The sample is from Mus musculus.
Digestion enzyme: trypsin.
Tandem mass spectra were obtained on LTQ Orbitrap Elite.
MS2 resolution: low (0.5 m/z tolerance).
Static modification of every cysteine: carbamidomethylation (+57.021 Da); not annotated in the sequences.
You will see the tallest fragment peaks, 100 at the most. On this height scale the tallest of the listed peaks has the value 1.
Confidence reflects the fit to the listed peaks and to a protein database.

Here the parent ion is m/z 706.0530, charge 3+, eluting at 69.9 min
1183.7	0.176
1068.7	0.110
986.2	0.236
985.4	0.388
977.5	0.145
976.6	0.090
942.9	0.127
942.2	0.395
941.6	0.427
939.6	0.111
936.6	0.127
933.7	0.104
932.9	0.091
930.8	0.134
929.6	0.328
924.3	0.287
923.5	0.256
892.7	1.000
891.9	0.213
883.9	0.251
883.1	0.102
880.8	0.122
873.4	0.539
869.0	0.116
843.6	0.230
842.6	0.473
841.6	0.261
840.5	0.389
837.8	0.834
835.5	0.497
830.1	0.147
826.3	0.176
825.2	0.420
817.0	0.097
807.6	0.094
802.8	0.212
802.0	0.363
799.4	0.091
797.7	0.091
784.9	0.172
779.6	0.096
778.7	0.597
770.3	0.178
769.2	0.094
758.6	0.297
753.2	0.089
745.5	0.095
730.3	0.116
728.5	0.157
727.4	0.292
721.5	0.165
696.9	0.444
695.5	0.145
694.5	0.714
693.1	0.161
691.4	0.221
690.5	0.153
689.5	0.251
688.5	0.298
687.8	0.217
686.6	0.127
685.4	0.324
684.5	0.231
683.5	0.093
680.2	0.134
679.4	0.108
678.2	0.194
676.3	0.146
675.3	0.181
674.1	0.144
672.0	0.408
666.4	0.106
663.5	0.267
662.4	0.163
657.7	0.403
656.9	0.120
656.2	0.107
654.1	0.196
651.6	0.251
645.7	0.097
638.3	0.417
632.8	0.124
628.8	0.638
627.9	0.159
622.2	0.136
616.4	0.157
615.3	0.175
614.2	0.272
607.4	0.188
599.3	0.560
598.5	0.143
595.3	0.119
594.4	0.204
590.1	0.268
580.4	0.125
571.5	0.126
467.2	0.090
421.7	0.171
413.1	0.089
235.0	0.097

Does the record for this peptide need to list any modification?
Negative.

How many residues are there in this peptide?
It contains 18 residues.

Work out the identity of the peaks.
745.5 → y6
842.6 → y7
929.6 → y8
607.4 → y10^2+
778.7 → y13^2+
891.9 → y15^2+
941.6 → y16^2+
235.0 → b2
594.4 → b10^2+
638.3 → b11^2+
657.7 → b17^3+
985.4 → b17^2+ or y17^2+
843.6 → y7 13C

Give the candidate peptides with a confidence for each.
FSVNLDVKHFSPEELKVK - near certain

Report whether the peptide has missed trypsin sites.
Yes, 2: after K8 and K16.

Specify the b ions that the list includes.
b2, b10, b11 and b17.

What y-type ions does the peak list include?
y6, y7, y8, y10, y13, y15 and y16.